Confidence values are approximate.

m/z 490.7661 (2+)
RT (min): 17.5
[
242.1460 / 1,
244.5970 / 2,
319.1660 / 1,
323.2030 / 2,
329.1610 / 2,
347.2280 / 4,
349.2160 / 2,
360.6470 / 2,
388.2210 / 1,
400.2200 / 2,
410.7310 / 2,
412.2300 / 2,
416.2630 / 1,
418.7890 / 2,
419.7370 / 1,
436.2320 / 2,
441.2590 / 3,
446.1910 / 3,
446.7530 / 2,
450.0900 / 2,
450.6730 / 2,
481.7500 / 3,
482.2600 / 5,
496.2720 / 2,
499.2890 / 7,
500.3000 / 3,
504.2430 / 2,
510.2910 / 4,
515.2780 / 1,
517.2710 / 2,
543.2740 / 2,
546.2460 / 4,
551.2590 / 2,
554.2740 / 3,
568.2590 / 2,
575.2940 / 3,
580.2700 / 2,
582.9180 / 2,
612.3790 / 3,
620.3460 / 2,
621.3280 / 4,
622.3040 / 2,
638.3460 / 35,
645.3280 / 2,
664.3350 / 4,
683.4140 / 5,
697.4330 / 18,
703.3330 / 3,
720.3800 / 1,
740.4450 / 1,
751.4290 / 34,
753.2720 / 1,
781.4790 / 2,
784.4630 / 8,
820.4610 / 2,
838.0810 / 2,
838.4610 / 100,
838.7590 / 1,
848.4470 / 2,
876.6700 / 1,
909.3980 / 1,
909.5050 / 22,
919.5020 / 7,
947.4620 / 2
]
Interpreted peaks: 347.2280 is y3+ +SLK, 510.2910 is y4+ +Y, 638.3460 is y5+ +Q, 751.4290 is y6+ +L, 838.4610 is y7+ +S, 419.7370 is y7++, 909.5050 is y8+ +A, 620.3460 is y5-H2O+, 621.3280 is y5-NH3+, 820.4610 is y7-H2O+, 410.7310 is y7-H2O++, 703.3330 is b7-H2O+, 482.2600 is p-NH3++, 400.2200 is ASLQ internal
Candidate: AASLQYSLK
Chance of being right: 0.99
Close rivals: none close
Mods: none | Mass error: -16.5 ppm | Matched intensity: 62% | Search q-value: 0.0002 | Source protein: Tetratricopeptide SHNi-TPR domain-containing protein (PDIGIT_LOCUS8553, A0A9W4UIH1) | Residues: 35-43 | Protein's organism: Periconia digitata | Measured neutral mass: 979.518 Da | Residues whose order the peaks leave open: S7-K9

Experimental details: In terms of species, the sample is from Periconia digitata. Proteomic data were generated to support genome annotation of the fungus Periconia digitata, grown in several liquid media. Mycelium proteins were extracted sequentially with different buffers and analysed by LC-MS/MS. Experimental condition: strain: Y3 (CNCM I-4278); material: mycelium. The digestion used trypsin. Run on timsTOF Pro.